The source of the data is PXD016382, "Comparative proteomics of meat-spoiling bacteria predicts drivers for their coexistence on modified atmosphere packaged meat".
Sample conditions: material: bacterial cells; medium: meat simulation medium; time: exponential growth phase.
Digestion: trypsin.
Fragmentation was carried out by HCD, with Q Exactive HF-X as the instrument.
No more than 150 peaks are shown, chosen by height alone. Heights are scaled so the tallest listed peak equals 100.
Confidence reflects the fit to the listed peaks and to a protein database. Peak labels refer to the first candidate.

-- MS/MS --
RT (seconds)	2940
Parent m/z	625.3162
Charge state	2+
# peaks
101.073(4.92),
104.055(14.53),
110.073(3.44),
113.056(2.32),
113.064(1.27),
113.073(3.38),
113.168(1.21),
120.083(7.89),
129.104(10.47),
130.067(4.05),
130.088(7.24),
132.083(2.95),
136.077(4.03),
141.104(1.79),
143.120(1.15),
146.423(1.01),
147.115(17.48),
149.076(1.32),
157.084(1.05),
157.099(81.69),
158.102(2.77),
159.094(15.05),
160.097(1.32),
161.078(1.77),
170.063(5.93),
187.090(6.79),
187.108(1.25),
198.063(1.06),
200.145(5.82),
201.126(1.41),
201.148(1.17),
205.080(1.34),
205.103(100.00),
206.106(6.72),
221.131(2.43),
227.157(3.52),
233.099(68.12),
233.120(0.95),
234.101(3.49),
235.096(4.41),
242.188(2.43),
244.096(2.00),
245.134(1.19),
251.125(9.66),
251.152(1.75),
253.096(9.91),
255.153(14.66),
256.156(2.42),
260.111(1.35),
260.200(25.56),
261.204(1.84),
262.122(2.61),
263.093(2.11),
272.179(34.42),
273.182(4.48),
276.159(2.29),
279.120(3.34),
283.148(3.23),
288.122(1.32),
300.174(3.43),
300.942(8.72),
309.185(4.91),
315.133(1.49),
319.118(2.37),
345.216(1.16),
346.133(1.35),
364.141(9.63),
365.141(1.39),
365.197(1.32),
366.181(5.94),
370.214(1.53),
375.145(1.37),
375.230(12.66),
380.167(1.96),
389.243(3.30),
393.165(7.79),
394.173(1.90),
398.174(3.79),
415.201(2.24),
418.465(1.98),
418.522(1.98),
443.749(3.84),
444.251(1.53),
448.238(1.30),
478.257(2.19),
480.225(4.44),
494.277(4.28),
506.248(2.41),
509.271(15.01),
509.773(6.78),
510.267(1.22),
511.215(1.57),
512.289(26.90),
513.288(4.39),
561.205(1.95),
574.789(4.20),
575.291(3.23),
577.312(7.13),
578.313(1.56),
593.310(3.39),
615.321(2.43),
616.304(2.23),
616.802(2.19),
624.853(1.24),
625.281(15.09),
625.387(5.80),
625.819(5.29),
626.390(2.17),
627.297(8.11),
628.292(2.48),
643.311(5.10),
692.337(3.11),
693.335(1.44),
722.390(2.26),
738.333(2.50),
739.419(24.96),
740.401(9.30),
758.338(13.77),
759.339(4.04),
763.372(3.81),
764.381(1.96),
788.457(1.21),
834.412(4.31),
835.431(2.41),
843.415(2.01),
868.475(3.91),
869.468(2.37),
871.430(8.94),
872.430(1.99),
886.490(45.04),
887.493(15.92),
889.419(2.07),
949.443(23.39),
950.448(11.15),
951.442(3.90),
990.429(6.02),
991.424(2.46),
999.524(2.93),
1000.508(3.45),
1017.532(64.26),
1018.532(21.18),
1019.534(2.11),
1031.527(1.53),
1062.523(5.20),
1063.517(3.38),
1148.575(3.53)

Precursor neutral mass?
1248.618 Da. Working: subtract the proton mass 1.00728 from the m/z, then multiply by 2.

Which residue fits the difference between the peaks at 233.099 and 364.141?
Difference 131.042, in line with methionine (M) (residue mass 131.040).

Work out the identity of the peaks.
147.12: y(1), 260.20: y(2), 375.23: y(3), 512.29: y(4), 739.42: y(6), 370.21: y(6)++, 886.49: y(7), 443.75: y(7)++, 1017.53: y(8), 509.27: y(8)++, 1148.58: y(9), 574.79: y(9)++, 233.10: b(2), 364.14: b(3), 511.22: b(4), 990.43: b(8), 129.10: y(1)-H2O, 130.09: y(1)-NH3, 242.19: y(2)-H2O, 494.28: y(4)-H2O, 722.39: y(6)-NH3, 868.48: y(7)-H2O, 869.47: y(7)-NH3, 999.52: y(8)-H2O, 1000.51: y(8)-NH3, 346.13: b(3)-H2O, 205.10: a(2), 616.30: precursor-H2O++, 235.10: MM-CO internal, 251.13: MF-CO internal, 251.15: IH internal, 253.10: HD internal, 262.12: FN internal, 263.09: MM internal, 279.12: MF internal, 365.20: NIH internal, 366.18: IHD internal, 393.17: MFN internal, 480.23: NIHD internal, 506.25: MFNI internal, 104.06: M immonium, 110.07: H immonium, 120.08: F immonium, 206.11: a(2) 13C, 234.10: b(2) 13C, 261.20: y(2) 13C, 365.14: b(3) 13C, 444.25: y(7)++ 13C, 509.77: y(8)++ 13C, 513.29: y(4) 13C, 575.29: y(9)++ 13C, 616.80: precursor-H2O++ 13C, 887.49: y(7) 13C, 991.42: b(8) 13C, 1018.53: y(8) 13C, 1019.53: y(8) 13C2

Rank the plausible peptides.
TMMFNIHDLK
Assignment confidence: firm

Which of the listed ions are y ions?
y1, y2, y3, y4, y6, y7, y8 and y9.